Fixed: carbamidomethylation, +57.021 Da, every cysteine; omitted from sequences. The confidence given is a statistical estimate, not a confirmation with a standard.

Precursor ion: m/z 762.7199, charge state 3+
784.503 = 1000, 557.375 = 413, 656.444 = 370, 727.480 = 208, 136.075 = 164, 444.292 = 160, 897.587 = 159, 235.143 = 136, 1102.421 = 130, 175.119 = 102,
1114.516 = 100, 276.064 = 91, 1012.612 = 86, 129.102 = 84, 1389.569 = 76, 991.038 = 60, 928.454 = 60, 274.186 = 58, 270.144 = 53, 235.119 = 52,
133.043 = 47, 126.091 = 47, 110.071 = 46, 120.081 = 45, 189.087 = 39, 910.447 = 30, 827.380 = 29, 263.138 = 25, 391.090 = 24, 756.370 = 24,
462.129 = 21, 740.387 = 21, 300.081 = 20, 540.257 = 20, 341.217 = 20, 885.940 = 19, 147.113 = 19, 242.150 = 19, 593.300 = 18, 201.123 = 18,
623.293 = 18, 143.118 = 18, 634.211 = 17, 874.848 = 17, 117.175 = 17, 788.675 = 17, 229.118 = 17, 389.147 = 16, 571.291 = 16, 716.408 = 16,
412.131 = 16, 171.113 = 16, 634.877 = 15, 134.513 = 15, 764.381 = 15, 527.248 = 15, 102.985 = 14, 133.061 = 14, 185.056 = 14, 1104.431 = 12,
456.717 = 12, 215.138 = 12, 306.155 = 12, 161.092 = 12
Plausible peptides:
1. STVPHAYATADCDLGAVLK(+42.01)VR - very strong, 99%
Mods: acetylation on K19; Molecular formula: C99H160N28O32S; Theoretical neutral mass: 2285.1474 Da; Precursor error: -4.2 ppm; Matched intensity: 81%; Cleavages seen: 14 of 20; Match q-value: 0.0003; Species: Mus musculus; Precursor neutral mass: 2285.138 Da; Order not fixed by the main ion series: S1-T2, V3-A6, A8-T9, A10-D11
Peaks accounted for:
784.503 = 1000 = y(7), 557.375 = 413 = y(4), 656.444 = 370 = y(5), 727.480 = 208 = y(6), 136.075 = 164 = imm Y, 444.292 = 160 = y(3), 897.587 = 159 = y(8), 235.143 = 136 = ?, 1102.421 = 130 = ?, 175.119 = 102 = y(1),
1114.516 = 100 = b(11), 276.064 = 91 = internal DC, 1012.612 = 86 = y(9), 129.102 = 84 = ?, 1389.569 = 76 = b(13), 991.038 = 60 = ?, 928.454 = 60 = b(9), 274.186 = 58 = y(2), 270.144 = 53 = b(3)-H2O, 235.119 = 52 = internal PH,
133.043 = 47 = imm C(cam), 126.091 = 47 = imm K(ac)-NH3, 110.071 = 46 = imm H, 120.081 = 45 = ?, 189.087 = 39 = b(2), 910.447 = 30 = b(9)-H2O, 827.380 = 29 = ?, 263.138 = 25 = ?, 391.090 = 24 = internal DCD, 756.370 = 24 = b(7),
462.129 = 21 = internal ADCD, 740.387 = 21 = ?, 300.081 = 20 = ?, 540.257 = 20 = internal PHAYA, 341.217 = 20 = internal LGAV, 885.940 = 19 = ?, 147.113 = 19 = ?, 242.150 = 19 = internal LGA, 593.300 = 18 = b(6), 201.123 = 18 = internal TV,
623.293 = 18 = ?, 143.118 = 18 = imm K(ac), 634.211 = 17 = ?, 874.848 = 17 = ?, 117.175 = 17 = ?, 788.675 = 17 = ?, 229.118 = 17 = internal DL, 389.147 = 16 = internal CDL, 571.291 = 16 = ?, 716.408 = 16 = ?,
412.131 = 16 = ?, 171.113 = 16 = internal LG, 634.877 = 15 = ?, 134.513 = 15 = ?, 764.381 = 15 = ?, 527.248 = 15 = ?, 102.985 = 14 = ?, 133.061 = 14 = ?, 185.056 = 14 = ?, 1104.431 = 12 = ?,
456.717 = 12 = ?, 215.138 = 12 = ?, 306.155 = 12 = internal PHA, 161.092 = 12 = a(2)

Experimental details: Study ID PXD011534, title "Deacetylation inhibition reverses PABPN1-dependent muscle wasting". Sample species: Mus musculus. Experimental condition: genotype: PABPN1 knockdown (shRNA); extract: acetyl-lysine peptide enrichment. Digestion was done with trypsin. Data were collected on Q Exactive.